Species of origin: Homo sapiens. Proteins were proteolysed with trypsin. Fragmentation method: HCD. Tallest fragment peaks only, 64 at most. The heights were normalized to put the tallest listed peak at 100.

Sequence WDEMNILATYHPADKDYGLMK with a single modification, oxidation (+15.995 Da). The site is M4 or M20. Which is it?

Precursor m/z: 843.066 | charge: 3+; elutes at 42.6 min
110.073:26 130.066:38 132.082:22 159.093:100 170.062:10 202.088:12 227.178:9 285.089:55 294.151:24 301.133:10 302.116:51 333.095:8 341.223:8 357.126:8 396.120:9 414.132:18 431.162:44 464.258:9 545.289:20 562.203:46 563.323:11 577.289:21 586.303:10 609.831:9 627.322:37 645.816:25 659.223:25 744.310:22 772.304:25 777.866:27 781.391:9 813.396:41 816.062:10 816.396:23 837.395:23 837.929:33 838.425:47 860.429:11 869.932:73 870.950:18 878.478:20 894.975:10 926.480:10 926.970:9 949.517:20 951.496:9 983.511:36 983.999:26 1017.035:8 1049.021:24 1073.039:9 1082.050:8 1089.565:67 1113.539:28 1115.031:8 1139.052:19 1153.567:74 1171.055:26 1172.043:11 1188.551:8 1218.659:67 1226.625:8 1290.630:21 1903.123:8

The modification sits at M20, so the peptide is WDEMNILATYHPADKDYGLM[Oxidation]K. The site that agrees with b4 at 562.203, y15++ at 869.932 and y10 at 1153.567 is M20 and not M4.

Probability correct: 0.99
Assigned peaks: [(159.093, "W immonium"), (1153.567, "y10"), (869.932, "y15++"), (1089.565, "y10-CH4SO"), (302.116, "b2"), (562.203, "b4"), (431.162, "b3"), (813.396, "y14++"), (627.322, "y5"), (983.511, "y17++"), (1113.539, "y19++"), (777.866, "y13++"), (110.073, "H immonium"), (1171.055, "y20++"), (772.304, "b6-NH3"), (645.816, "y11++"), (659.223, "b5-NH3"), (1049.021, "y18++"), (294.151, "y2"), (837.395, "precursor-NH3+++"), (1290.630, "y11"), (577.289, "y10++"), (545.289, "y10-CH4SO++"), (1139.052, "y20-CH4SO++"), (563.323, "y5-CH4SO"), (926.480, "y16++"), (301.133, "int. YH"), (781.391, "y14-CH4SO++"), (951.496, "y17-CH4SO++"), (464.258, "y4"), (227.178, "int. IL"), (1226.625, "y11-CH4SO"), (341.223, "int. NIL")]